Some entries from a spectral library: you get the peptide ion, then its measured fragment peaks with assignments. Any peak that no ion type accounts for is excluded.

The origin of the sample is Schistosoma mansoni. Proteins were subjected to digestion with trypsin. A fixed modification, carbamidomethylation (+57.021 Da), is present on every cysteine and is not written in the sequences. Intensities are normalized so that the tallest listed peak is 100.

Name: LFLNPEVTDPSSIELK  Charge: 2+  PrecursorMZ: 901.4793
773.440 100% (y7)
1314.679 84% (y12)
261.160 67% (b2)
233.165 55% (a2)
989.517 34% (y9)
227.103 25% (internal PE)
1088.578 23% (y10)
888.466 13% (y8)
228.134 12% (internal LN)
129.102 9% (y1-H2O)
375.203 9% (internal FLN)
147.113 9% (y1)
542.245 8% (internal PEVTD)
374.244 8% (b3)
326.170 7% (internal PEV)
1428.716 7% (y13)
212.103 6% (internal NP)
488.288 5% (b4)
199.108 5% (internal PE-CO)
514.251 4% (internal PSSIE)
627.335 4% (internal PSSIEL)
260.197 4% (y2)
371.230 3% (y3-H2O)
130.086 3% (y1-NH3)
341.146 3% (internal NPE)
389.237 3% (y3)
200.140 3% (internal LN-CO)
427.219 2% (internal PEVT)
Estimated probability: 0.99

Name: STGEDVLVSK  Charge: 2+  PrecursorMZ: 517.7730
846.456 100% (y8)
86.097 88% (imm L/I)
84.081 78% (imm K-NH3)
129.102 64% (y1-H2O)
161.092 58% (a2)
72.081 48% (imm V)
147.113 43% (y1)
234.145 43% (y2)
189.087 39% (b2)
130.086 29% (y1-NH3)
660.392 29% (y6)
333.213 27% (y3)
446.300 27% (y4)
102.055 22% (imm E)
84.045 19% (imm E-H2O)
74.061 18% (imm T)
328.187 14% (internal DVL)
302.098 13% (internal GED)
401.167 12% (internal GEDV)
228.097 10% (b3-H2O)
171.077 10% (b2-H2O)
789.435 9% (y7)
159.077 8% (internal TG)
545.365 8% (y5)
213.159 7% (internal VL)
216.134 6% (y2-H2O)
101.108 5% (imm K)
Estimated probability: 0.99